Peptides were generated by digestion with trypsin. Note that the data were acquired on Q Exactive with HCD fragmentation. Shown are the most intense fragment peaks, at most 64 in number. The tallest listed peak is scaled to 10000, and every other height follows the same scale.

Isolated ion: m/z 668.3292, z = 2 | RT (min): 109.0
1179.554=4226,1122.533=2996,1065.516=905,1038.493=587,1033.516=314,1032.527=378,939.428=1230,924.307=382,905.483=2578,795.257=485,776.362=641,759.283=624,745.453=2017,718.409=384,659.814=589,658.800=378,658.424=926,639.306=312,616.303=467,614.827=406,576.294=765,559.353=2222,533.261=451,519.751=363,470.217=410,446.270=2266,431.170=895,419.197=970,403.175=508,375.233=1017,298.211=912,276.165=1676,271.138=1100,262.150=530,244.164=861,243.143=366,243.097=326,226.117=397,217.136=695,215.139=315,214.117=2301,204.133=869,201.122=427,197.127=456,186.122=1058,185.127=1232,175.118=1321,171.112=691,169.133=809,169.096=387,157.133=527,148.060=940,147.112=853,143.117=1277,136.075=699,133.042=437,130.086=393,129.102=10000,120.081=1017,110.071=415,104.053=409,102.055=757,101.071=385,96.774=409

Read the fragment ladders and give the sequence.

With a charge of 2+, the precursor at m/z 668.3292 amounts to 1334.644 Da as a neutral molecule.

y ladder as read from the C-terminus, with water plus a proton (19.018) as the base:
y1 175.118: +156.100 = R
y2 276.165: +101.047 = T
y3 375.233: +99.068 = V
y4 446.270: +71.037 = A
y5 559.353: +113.083 = L/I
y6 658.424: +99.071 = V
y7 745.453: +87.029 = S
y8 905.483: +160.030 = C(+57.02)
y9 1065.516: +160.033 = C(+57.02)
y10 1122.533: +57.017 = G
y11 1179.554: +57.021 = G
Interval from the last y ion to the full peptide (MH+): 156.10 = V with the terminal +57.02

b ions in order from the N-terminus, measured from a proton (1.007):
b2 214.117: +213.110 = a gap (could be G + R, or N + V, in either order)
b3 271.138: +57.021 = G
b4 431.170: +160.032 = C(+57.02)

(+57.02)-VGGC(+57.02)C(+57.02)SVIAVTR, calculated mass 1334.643 Da, is the peptide that was matched. The mass differences alone cannot distinguish L from I.

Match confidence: fairly confident, 85%
Peak assignments:
175.118  y1
276.165  y2
375.233  y3
446.270  y4
559.353  y5
658.424  y6
745.453  y7
905.483  y8
1065.516  y9
533.261  y9++
1122.533  y10
1179.554  y11
214.117  b2
271.138  b3
431.170  b4
759.283  b7-H2O
129.102  a1
186.122  a2
243.143  a3
403.175  a4
659.814  parent-NH3++
143.117  int AV-CO
157.133  int IA-CO
171.112  int AV
185.127  int IA
201.122  int VT
133.042  C(cam) immonium